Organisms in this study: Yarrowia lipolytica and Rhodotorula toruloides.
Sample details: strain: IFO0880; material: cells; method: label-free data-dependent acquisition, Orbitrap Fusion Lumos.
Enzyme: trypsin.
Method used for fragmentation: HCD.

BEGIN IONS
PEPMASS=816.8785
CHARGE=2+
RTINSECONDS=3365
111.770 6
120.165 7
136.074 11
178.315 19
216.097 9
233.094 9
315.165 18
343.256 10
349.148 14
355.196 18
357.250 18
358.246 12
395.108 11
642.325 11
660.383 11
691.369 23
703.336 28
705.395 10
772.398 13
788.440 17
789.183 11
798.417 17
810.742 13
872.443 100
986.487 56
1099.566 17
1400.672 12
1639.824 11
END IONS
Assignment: MTGDELNPESLAAER
Conf.: probable, 90%
Could also be: -
Monoisotopic mass: 1631.7461 Da; Share of listed intensity explained: 38%; Bonds covered: 4 of 14; Observed mass: 1631.742 Da; Order not fixed by the main ion series: M1-T2, G3-E5, P8-R15
Peak identities:
872.443: y8
986.487: y9
1099.566: y10
1400.672: y13
233.094: b2